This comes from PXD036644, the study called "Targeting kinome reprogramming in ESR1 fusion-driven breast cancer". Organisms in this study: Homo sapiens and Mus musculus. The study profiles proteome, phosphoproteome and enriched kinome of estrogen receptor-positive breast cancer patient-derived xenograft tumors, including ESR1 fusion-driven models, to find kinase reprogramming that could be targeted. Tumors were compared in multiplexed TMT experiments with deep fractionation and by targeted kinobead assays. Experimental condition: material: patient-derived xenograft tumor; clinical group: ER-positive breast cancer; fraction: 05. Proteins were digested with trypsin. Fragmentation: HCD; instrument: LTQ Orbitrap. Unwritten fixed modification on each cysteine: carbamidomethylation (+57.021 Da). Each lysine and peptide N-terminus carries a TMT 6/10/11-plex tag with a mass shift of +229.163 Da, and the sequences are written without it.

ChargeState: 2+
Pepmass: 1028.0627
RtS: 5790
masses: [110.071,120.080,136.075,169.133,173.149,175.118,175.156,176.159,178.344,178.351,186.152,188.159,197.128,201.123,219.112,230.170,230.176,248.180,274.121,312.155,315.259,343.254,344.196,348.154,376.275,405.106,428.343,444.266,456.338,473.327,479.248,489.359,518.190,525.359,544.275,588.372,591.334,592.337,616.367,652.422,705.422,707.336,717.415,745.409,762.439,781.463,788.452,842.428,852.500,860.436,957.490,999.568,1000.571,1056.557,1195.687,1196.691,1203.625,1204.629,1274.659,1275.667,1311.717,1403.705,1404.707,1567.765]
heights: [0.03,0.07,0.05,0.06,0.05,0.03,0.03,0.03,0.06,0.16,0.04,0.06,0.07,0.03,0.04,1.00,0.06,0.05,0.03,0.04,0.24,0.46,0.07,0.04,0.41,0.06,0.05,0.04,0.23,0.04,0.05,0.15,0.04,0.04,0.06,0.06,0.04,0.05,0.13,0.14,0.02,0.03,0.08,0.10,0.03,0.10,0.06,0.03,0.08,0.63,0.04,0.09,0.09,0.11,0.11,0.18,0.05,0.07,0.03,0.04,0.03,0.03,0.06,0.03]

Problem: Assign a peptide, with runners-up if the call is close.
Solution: LLCEDPVFAEYIK (prob. 0.99)

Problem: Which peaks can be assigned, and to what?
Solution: cleaved tag at 230.170 | b5 at 860.436 | b1 at 343.254 | y1 at 376.275 | a1 at 315.259 | b2 at 456.338 | y2 at 489.359 | y3 at 652.422 | b3 at 616.367 | y8 at 1195.687 | b7 at 1056.557 | b4 at 745.409 | y4 at 781.463 | y6 iso1 at 1000.571 | y6 at 999.568 | a4 at 717.415 | y5 at 852.500 | b8 iso1 at 1204.629 | internal PV at 197.128 | imm F at 120.080 | internal PVF at 344.196 | internal PV-CO at 169.133 | internal CED at 405.106 | internal PVFAE at 544.275 | a3 at 588.372 | imm Y at 136.075 | a2 at 428.343 | b8 at 1203.625 | b6 at 957.490 | internal FAE at 348.154 | internal DPV at 312.155 | b9 iso1 at 1275.667 | internal FA at 219.112 | internal LCED at 518.190 | internal LC at 274.121 | b10 at 1403.705 | b9 at 1274.659 | internal PVFAEY at 707.336 | b5-H2O at 842.428

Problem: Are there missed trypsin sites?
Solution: Zero missed sites.